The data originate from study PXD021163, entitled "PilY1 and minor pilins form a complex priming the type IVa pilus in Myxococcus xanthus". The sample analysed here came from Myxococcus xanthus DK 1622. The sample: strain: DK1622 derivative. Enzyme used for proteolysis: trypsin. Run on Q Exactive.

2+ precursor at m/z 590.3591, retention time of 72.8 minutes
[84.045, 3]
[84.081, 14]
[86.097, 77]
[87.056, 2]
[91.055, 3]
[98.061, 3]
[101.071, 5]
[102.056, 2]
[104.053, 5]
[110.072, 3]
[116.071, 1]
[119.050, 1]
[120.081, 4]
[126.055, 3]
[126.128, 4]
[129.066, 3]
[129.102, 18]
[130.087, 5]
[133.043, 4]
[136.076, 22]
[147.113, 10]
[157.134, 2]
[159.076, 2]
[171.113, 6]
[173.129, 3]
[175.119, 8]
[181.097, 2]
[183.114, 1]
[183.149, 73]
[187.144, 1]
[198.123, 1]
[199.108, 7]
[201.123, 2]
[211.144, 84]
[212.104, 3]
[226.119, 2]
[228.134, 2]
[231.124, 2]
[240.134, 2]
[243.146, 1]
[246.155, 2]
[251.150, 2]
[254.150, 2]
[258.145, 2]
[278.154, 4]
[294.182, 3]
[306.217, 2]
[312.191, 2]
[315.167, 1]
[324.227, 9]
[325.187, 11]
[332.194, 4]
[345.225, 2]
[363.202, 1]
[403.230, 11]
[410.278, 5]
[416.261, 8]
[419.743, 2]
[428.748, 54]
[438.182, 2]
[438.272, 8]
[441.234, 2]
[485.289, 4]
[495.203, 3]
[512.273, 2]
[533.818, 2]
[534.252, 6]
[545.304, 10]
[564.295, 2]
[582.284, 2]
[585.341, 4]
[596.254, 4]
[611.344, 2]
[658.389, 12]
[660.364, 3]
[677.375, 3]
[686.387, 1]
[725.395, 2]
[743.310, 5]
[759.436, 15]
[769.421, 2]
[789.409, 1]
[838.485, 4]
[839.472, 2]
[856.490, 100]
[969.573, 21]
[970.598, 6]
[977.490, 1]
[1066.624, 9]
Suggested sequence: IPLPTLEAVAR
ID confidence: 99%
PTMs: none
Formula: C54H94N14O15
Theoretical neutral mass: 1178.7023 Da
Mass error: +1.1 ppm
Matched intensity: 69%
Bond coverage: 10 of 10
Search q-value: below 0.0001
Precursor neutral mass: 1178.704 Da
Order not fixed by the main ion series: none
Interpreted peaks:
- Imm-E-18, 84.045
- Imm-L/I, 86.097
- Imm-E, 102.056
- AV internal, 171.113
- y1, 175.119
- PT-18 internal, 181.097
- a2, 183.149
- PT internal, 199.108
- b2, 211.144
- y2, 246.155
- LPT-18 internal, 294.182
- b3-18, 306.217
- LPT internal, 312.191
- b3, 324.227
- y3, 345.225
- y4, 416.261
- y8-18^2, 419.743
- y8^2, 428.748
- PTLE internal, 441.234
- y9^2, 485.289
- PTLEA internal, 512.273
- y10^2, 533.818
- y5, 545.304
- PTLEAV internal, 611.344
- y6, 658.389
- y7, 759.436
- y8-18, 838.485
- y8, 856.490
- y9, 969.573
- y10, 1066.624